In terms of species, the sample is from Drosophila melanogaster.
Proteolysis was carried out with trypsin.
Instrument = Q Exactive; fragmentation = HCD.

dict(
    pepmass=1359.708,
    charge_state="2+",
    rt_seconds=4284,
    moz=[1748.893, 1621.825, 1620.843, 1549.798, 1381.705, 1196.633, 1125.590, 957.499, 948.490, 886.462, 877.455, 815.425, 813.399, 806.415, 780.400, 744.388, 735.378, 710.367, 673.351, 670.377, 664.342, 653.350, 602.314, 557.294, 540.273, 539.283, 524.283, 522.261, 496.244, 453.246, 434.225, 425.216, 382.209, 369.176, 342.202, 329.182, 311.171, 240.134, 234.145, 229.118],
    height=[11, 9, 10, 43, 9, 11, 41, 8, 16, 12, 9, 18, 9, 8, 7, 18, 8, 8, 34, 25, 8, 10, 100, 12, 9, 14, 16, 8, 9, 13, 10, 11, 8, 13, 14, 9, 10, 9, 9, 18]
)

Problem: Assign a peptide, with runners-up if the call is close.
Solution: DLITNIGSGVGAAPAGGAAPAAAAAAPAAESK 0.99

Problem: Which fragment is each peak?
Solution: 229.118 [b2] | 234.145 [y2] | 240.134 [internal AAP] | 311.171 [internal AAPA] | 329.182 [internal ITN] | 342.202 [b3] | 369.176 [internal PAAE] | 382.209 [internal PAAAA] | 425.216 [internal PAGGAA] | 434.225 [y4] | 453.246 [internal PAAAAA] | 539.283 [b5-18] | 557.294 [b5] | 602.314 [y6] | 653.350 [b6-17] | 670.377 [b6] | 673.351 [y7] | 710.367 [b7-17] | 744.388 [y8] | 815.425 [y9] | 886.462 [y10] | 957.499 [y11] | 1125.590 [y13] | 1196.633 [y14] | 1381.705 [y17] | 1549.798 [y19] | 1620.843 [y20] | 1748.893 [y22]